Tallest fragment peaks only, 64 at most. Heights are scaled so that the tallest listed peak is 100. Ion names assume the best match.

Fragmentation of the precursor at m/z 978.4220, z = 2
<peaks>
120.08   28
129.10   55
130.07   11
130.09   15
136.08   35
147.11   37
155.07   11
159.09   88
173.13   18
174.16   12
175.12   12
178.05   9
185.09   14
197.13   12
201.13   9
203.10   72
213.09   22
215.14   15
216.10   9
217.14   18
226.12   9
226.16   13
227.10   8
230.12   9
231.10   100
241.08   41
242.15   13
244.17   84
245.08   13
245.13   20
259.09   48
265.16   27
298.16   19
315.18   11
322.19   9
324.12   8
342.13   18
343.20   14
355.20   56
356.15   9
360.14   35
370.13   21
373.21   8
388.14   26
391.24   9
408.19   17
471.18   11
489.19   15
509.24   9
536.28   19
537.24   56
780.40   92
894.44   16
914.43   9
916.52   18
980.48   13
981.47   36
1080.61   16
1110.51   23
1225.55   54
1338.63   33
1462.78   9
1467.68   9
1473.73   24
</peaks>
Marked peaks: 147.11 (y1+ +K), 244.17 (y2+ +P), 373.21 (y3+ +E), 536.28 (y4+ +Y), 780.40 (y6+ +PF), 894.44 (y7+ +N), 981.47 (y8+ +S), 1110.51 (y9+ +E), 1225.55 (y10+ +D), 1338.63 (y11+ +L), 1467.68 (y12+ +E), 231.10 (b2+ +TE), 360.14 (b3+ +E), 489.19 (b4+ +E), 129.10 (y1-H2O+), 130.09 (y1-NH3+), 226.16 (y2-H2O+), 355.20 (y3-H2O+), 213.09 (b2-H2O+), 342.13 (b3-H2O+), 471.18 (b4-H2O+), 203.10 (a2+), 217.14 (int(PF-CO)), 227.10 (int(EP)), 241.08 (int(EE-H2O)), 245.08 (int(DE)), 245.13 (int(PF)), 259.09 (int(EE)), 370.13 (int(EEE-H2O)), 388.14 (int(EEE)), 408.19 (int(PFY)), 537.24 (int(PFYE)), 120.08 (immonium F), 136.08 (immonium Y)
Candidates, best first:
1. TEEEELDESNPFYEPK (near certain)
Formula: C85H122N18O35
Calculated mass: 1954.8320 Da
Precursor error: -1.3 ppm
Bond coverage: 13 of 15
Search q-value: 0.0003
Protein: EH domain-binding protein 1 (EHBP1, Q8NDI1)
Protein's organism: Homo sapiens

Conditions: Biological source: Homo sapiens. Sample details: strain: Jurkat clone E6-1; material: cells; medium: RPMI-1640 with 10% FBS. The peptides come from proteins digested with trypsin. Note that the instrument was Q Exactive. Charge deconvolution was applied to those fragments whose charge was readable.